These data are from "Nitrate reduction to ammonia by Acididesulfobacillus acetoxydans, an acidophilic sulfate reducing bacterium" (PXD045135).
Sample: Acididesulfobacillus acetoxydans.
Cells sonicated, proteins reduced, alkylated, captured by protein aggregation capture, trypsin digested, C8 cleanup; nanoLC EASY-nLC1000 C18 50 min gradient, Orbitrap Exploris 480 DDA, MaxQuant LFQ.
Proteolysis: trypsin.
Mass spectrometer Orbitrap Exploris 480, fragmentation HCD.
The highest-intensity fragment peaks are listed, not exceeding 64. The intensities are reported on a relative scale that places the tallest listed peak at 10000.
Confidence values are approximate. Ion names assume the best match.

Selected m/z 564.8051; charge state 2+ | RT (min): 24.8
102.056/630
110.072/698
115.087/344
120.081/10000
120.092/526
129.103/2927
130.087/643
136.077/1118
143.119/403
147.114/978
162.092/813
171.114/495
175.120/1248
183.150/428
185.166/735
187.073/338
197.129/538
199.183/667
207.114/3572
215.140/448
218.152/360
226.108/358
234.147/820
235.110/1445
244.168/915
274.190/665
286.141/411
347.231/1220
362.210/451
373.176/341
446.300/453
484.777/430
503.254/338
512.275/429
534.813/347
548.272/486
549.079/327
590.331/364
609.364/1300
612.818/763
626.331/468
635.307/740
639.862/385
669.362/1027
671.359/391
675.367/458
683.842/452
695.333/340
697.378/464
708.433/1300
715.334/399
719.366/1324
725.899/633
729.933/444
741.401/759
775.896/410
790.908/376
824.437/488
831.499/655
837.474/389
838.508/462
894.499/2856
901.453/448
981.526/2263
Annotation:
147.114: y1
234.147: y2
347.231: y3
446.300: y4
609.364: y5
708.433: y6
837.474: y7
894.499: y8
981.526: y9
235.110: b2
129.103: y1-H2O
130.087: y1-NH3
207.114: a2
187.073: GE internal
286.141: GEV internal
362.210: VYV internal
373.176: SGEV internal
102.056: immonium E
120.081: immonium F
136.077: immonium Y
Candidates:
- FSGEVYVLSK	confident
Monoisotopic mass: 1127.5863 Da | Mass error: +8.3 ppm | Explained intensity: 58% | Species: Acididesulfobacillus acetoxydans | Residues whose order the peaks leave open: none